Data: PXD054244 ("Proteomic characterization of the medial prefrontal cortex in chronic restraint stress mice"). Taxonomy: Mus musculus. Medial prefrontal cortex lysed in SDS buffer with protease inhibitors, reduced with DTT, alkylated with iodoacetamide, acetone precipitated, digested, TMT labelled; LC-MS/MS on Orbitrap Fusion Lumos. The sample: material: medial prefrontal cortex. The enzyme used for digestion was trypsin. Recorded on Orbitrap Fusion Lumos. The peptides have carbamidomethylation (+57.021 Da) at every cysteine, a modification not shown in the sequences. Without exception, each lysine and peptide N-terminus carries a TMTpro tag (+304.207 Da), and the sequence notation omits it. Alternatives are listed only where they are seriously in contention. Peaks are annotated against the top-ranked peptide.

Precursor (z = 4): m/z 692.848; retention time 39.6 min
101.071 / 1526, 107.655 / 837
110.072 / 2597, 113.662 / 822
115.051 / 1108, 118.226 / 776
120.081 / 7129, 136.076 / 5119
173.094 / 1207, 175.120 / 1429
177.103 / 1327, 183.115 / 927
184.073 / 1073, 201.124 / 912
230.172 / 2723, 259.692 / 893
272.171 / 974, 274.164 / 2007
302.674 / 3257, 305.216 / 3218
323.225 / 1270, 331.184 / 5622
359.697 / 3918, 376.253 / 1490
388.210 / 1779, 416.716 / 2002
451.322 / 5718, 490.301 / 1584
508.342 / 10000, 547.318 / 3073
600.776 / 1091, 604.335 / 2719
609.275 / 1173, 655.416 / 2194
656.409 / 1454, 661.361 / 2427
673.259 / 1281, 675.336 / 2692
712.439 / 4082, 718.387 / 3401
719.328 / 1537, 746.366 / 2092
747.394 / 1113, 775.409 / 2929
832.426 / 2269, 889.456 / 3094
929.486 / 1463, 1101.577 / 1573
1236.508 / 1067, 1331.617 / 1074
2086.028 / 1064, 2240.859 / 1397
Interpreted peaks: 451.32 (y1+ +K) | 508.34 (y2+ +G) | 655.42 (y3+ +F) | 712.44 (y4+ +G) | 929.49 (y6+ +GC) | 1101.58 (y8+ +TA) | 376.25 (b1+ +A) | 490.30 (b3+ +GG) | 547.32 (b4+ +G) | 604.34 (b5+ +G) | 661.36 (b6+ +G) | 718.39 (b7+ +G) | 775.41 (b8+ +G) | 832.43 (b9+ +G) | 889.46 (b10+ +G) | 115.05 (internal GG) | 173.09 (internal TA) | 183.12 (internal VT-H2O) | 201.12 (internal VT) | 120.08 (immonium F) | 136.08 (immonium Y) | 305.22 (whole tag)
Likeliest peptide: AGGGGGGGGGSSGDYGLVTAGCGFGK
Reliability: 99%
PTMs: only the fixed ones
Molecular formula: C104[13C]14H184N30[15N]4O40S
Theoretical neutral mass: 2767.3481 Da
Explained intensity: 57%
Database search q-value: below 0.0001
Organism: Mus musculus
Residues the ladder does not order: S11-V18, T19-A20, G21-C22